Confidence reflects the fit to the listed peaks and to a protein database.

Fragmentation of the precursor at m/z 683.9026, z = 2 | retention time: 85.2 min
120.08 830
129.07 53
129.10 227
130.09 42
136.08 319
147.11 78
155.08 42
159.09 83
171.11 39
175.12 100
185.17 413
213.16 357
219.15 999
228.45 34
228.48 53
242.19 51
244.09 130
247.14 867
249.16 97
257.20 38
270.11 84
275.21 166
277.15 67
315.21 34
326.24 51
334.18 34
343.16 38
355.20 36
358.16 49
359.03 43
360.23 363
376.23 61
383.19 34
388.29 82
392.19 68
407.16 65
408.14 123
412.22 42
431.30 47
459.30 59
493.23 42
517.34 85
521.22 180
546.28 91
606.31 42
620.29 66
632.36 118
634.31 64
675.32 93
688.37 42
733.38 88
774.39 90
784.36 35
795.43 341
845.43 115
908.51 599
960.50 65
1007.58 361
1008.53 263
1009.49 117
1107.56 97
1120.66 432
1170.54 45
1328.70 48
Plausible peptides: {"FVLVLYDEIKK": 0.50, "FVLVLYDELKK": 0.50}
Fragment matches (top candidate): 147.11 [y1], 275.21 [y2], 388.29 [y3], 517.34 [y4], 632.36 [y5], 795.43 [y6], 908.51 [y7], 1007.58 [y8], 1120.66 [y9], 247.14 [b2], 360.23 [b3], 459.30 [b4], 129.10 [y1-18], 130.09 [y1-17], 257.20 [y2-18], 219.15 [a2], 431.30 [a4], 185.17 [VL-28 internal], 213.16 [VL internal], 242.19 [IK internal], 249.16 [LY-28 internal], 277.15 [LY internal], 326.24 [LVL internal], 358.16 [DEI internal], 376.23 [VLY internal], 408.14 [YDE internal], 521.22 [LYDE internal], 120.08 [imm F], 136.08 [imm Y]

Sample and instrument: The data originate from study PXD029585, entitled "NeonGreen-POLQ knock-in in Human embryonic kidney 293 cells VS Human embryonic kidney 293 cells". In terms of species, the sample is from Homo sapiens. Sample conditions: strain: HEK-293T; material: nuclear extract; extract: mNeonGreen-Trap immunoprecipitation. The enzyme used for digestion was trypsin. Fragmentation: HCD; instrument: Orbitrap Exploris 480.